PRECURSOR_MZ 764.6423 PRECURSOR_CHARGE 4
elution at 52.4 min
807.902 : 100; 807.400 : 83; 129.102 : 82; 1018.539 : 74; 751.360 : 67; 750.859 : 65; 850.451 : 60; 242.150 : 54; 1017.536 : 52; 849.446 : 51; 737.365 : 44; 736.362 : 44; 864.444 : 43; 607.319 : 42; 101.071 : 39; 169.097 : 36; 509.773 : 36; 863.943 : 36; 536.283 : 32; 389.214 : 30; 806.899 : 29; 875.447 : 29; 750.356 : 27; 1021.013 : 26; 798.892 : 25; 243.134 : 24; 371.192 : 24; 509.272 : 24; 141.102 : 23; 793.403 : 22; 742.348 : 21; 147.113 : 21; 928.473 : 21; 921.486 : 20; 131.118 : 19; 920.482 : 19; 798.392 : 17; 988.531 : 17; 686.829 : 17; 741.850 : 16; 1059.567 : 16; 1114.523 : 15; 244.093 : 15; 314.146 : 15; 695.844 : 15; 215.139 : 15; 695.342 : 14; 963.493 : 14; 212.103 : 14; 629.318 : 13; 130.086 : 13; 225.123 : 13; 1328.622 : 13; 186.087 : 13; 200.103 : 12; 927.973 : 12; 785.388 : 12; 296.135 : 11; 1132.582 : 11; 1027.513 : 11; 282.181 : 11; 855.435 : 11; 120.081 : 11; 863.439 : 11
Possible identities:
* KDNANANKGTLEDQIIQANPALEAFGNAK: 0.90
Mods: none | Chemical formula: C130H211N39O46 | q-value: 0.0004 | Observed mass: 3054.540 Da | Residues whose order the peaks leave open: K1-Q14, Q17-N19, G26-A28
Fragment annotation: 101.07 imm. Q; 120.08 imm. F; 129.10 y1-H2O; 130.09 y1-NH3; 147.11 y1; 282.18 int PAL; 314.15 int QAN; 389.21 y4; 509.27 y10++; 536.28 y5; 607.32 y6; 736.36 y7; 741.85 b14-NH3++; 742.35 b14-NH3++ isotope; 750.36 b14++; 798.39 b15-NH3++; 798.89 b15-NH3++ isotope; 806.90 b15++; 849.45 y8; 863.44 b16++; 920.48 y9; 921.49 y9 isotope; 1017.54 y10

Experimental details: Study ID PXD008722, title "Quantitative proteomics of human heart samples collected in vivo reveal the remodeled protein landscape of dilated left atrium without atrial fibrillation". Sample source (organism): Homo sapiens. Conditions of this sample: material: right atrium biopsy; clinical group: mitral valve regurgitation; fraction: 10. Proteolytic enzyme: trypsin. Precursors were fragmented using HCD; instrument: Q Exactive.